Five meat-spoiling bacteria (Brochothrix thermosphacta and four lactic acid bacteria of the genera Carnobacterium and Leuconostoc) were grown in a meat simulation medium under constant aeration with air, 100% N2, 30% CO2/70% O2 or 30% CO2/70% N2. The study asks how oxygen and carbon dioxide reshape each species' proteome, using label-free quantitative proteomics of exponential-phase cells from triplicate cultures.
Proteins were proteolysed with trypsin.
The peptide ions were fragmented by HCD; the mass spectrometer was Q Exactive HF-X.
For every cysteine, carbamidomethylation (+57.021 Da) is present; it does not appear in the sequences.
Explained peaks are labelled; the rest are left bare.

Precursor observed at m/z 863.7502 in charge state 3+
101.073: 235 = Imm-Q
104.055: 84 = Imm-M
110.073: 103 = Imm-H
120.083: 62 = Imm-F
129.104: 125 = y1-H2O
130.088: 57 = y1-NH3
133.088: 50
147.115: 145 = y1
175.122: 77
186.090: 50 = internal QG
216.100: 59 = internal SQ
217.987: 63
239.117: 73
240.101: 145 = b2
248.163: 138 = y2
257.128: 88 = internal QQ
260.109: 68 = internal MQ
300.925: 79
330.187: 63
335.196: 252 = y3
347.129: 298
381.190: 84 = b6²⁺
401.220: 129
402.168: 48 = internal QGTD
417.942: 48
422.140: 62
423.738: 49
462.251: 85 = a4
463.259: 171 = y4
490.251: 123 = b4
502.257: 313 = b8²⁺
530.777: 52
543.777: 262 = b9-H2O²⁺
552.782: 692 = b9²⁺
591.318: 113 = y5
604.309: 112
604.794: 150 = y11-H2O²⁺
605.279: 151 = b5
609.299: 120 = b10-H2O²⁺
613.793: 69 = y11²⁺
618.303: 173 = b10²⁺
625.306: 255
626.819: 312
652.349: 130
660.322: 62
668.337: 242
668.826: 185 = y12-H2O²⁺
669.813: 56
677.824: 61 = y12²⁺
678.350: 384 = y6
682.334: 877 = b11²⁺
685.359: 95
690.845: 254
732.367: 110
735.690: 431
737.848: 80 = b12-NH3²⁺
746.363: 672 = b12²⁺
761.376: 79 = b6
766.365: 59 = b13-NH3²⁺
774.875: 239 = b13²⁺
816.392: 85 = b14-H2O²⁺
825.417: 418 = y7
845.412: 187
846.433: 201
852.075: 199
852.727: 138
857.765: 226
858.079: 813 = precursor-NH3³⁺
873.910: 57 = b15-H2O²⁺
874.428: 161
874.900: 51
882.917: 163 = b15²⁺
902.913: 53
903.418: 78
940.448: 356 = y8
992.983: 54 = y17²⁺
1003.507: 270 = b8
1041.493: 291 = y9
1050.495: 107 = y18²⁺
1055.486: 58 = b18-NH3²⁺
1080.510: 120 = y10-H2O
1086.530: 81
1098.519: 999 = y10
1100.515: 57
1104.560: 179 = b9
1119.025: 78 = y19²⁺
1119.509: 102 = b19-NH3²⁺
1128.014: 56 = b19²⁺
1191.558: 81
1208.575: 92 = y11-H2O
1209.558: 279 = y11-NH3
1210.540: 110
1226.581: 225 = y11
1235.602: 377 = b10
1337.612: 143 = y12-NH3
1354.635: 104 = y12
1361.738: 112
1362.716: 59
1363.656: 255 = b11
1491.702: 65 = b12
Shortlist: {"[Gln->pyro-Glu]-QQLHDRIETMQQGTDFSQQSTK": "99%"}
Monoisotopic mass: 2588.1925 Da; Error: +14.0 ppm; Bond coverage: 19 of 21; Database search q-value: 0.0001